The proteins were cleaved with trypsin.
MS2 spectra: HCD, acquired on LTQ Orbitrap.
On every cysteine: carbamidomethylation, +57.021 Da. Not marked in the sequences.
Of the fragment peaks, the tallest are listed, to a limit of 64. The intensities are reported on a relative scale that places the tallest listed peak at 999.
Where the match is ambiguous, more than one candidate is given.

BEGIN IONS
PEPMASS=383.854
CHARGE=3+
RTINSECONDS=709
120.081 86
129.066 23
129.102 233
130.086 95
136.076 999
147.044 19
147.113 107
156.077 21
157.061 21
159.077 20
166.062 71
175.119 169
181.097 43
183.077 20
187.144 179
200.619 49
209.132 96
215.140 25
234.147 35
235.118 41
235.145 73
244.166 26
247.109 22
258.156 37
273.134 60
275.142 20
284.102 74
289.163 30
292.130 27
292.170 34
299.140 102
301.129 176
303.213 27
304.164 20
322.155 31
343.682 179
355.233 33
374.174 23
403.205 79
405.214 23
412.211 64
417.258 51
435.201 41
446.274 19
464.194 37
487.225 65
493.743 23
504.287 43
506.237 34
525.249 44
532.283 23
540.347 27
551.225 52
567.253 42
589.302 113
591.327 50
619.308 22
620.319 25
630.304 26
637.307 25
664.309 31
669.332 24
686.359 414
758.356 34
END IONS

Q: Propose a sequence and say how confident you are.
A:
  YYHPGDNKR | 0.99

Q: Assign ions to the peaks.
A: 136.08 = immonium Y, 686.36 = y6, 343.68 = y6++, 301.13 = internal YH, 175.12 = y1, 589.30 = y5, 299.14 = a2, 209.13 = y3++, 403.21 = y7-H2O++, 412.21 = y7++, 273.13 = internal YH-CO, 417.26 = y3, 200.62 = y3-NH3++, 235.12 = internal HP, 464.19 = b3, 303.21 = y2, 669.33 = y6-NH3, 532.28 = y4, 493.74 = y8++, 275.14 = y7+++